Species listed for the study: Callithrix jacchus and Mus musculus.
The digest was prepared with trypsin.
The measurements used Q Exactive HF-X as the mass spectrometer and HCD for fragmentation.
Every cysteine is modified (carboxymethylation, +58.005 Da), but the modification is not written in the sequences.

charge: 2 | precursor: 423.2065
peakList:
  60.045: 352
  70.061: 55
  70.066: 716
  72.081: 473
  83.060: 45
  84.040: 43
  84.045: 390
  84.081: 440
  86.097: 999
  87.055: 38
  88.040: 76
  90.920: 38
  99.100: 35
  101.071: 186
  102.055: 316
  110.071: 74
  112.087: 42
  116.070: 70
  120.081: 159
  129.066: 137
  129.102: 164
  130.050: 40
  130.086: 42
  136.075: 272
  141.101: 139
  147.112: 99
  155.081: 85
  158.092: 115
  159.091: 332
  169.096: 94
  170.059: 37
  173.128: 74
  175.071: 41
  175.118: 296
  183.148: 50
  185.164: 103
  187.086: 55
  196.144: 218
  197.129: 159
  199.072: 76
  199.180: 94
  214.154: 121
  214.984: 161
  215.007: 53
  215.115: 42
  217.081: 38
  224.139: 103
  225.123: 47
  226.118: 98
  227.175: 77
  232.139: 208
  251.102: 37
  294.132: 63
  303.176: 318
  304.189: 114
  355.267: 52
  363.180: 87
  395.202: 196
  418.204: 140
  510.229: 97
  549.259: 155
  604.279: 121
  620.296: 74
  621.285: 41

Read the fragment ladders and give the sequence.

The neutral mass calculated from the precursor m/z 423.2065 and charge 2+ is 844.398 Da.

Reading the y ions from the C-terminus, with water plus a proton (19.018) as the start:
y1 175.118: +156.100 = R
y2 232.139: +57.021 = G
y3 363.180: +131.041 = M
y4 549.259: +186.079 = W
y5 620.296: +71.037 = A
Between the last y ion and the whole peptide (MH+): 225.11 = maybe P + Q; order not shown

b series, read from the N-terminus, starting from a proton (1.007):
b 129.066: +128.059 = maybe Q, or A + G; order not shown
b 226.118: +97.052 = P

That gives [128.059 Da]PAWMGR; these steps do not settle the rest.

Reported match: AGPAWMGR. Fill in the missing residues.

AG weighs 128.059, for the gap of 128.059.
The peptide's calculated mass is 844.401 Da.

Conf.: 99%
Fragment assignments: 70.066 [immonium P], 101.071 [a2], 112.087 [immonium R-NH3], 129.066 [b2], 158.092 [y1-NH3], 159.091 [immonium W], 175.118 [y1], 215.115 [y2-NH3], 226.118 [b3], 232.139 [y2], 363.180 [y3], 549.259 [y4], 620.296 [y5]